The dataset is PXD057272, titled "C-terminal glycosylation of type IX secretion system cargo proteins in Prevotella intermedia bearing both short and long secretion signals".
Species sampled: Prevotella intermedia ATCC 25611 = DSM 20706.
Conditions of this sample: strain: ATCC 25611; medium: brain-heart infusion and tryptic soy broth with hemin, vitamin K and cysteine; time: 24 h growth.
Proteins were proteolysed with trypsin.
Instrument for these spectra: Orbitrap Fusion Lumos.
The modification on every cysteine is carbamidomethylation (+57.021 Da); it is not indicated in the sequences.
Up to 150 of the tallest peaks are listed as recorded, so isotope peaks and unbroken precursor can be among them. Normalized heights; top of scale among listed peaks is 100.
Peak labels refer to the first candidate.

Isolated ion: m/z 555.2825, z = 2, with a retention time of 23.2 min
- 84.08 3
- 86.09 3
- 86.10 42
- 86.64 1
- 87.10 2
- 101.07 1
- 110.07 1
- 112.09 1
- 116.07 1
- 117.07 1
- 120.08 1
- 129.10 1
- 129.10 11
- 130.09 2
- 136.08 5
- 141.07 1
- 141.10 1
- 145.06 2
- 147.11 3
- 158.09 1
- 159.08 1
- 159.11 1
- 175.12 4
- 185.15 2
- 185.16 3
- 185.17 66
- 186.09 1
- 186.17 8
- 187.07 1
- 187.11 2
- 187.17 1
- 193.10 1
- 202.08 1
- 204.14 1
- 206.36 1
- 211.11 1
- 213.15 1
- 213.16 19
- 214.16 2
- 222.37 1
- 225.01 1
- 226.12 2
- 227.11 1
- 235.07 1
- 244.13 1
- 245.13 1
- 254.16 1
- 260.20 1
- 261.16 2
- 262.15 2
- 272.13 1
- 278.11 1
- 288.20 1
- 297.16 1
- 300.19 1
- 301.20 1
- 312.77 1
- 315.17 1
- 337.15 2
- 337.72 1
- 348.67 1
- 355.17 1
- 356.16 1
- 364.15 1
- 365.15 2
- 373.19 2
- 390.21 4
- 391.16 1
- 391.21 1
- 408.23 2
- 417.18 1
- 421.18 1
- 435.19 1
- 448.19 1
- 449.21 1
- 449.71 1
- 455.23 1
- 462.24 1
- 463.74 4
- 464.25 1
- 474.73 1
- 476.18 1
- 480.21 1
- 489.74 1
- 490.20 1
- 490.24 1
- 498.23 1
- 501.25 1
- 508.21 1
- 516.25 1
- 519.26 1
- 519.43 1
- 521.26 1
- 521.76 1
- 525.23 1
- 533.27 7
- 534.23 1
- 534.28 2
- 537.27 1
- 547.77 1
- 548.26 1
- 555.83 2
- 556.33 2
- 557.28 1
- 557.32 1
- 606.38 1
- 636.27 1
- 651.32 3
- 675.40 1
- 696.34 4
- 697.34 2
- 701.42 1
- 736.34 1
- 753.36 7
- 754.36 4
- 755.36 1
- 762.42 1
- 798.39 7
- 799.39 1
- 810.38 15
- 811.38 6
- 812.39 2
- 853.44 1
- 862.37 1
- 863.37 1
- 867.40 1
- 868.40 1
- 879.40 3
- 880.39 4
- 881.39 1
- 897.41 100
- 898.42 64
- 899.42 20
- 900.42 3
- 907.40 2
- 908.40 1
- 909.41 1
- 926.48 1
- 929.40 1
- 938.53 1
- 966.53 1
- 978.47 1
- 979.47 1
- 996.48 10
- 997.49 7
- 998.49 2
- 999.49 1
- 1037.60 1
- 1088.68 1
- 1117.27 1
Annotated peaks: 175.12 (y1 +R), 262.15 (y2 +S), 390.21 (y3 +Q), 533.27 (y4 +E[+14.0157]), 696.34 (y5 +Y), 348.67 (y5 2+), 753.36 (y6 +G), 810.38 (y7 +G), 897.41 (y8 +S), 449.21 (y8 2+), 996.48 (y9 +V), 213.16 (b2 +IV), 300.19 (b3 +S), 158.09 (y1-NH3), 245.13 (y2-NH3), 373.19 (y3-NH3), 516.25 (y4-NH3), 879.40 (y8-H2O), 880.39 (y8-NH3), 978.47 (y9-H2O), 489.74 (y9-H2O 2+), 185.17 (a2), 117.07 (int. SG-CO), 145.06 (int. SG), 159.11 (int. VS-CO), 187.11 (int. VS), 202.08 (int. SGG), 226.12 (int. VSG-H2O), 244.13 (int. VSG), 272.13 (int. E[+14.0157]Q), 278.11 (int. GGY), 364.15 (int. GYE[+14.0157]), 365.15 (int. SGGY), 417.18 (int. YE[+14.0157]Q-H2O), 421.18 (int. GGYE[+14.0157]), 435.19 (int. YE[+14.0157]Q), 86.10 (imm. L/I), 101.07 (imm. Q), 112.09 (imm. R-NH3), 136.08 (imm. Y), 87.10 (imm. L/I iso1), 186.17 (a2 iso1), 187.17 (a2 iso2), 214.16 (b2 iso1), 301.20 (b3 iso1), 391.21 (y3 iso1), 449.71 (y8 2+ iso1), 490.24 (y9-H2O 2+ iso1), 534.28 (y4 iso1), 697.34 (y5 iso1), 754.36 (y6 iso1), 755.36 (y6 iso2), 811.38 (y7 iso1), 812.39 (y7 iso2), 881.39 (y8-NH3 iso1), 898.42 (y8 iso1), 899.42 (y8 iso2), 900.42 (y8 iso3), 979.47 (y9-H2O iso1), 997.49 (y9 iso1), 998.49 (y9 iso2), 999.49 (y9 iso3)
Candidate: IVSGGYE[+14.0157]QSR (90%)
PTMs: methylation on E7
Elemental formula: C47H76N14O17
Share of listed intensity explained: 82%
Bonds covered: 9 of 9
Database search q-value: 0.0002
Residues the ladder does not order: none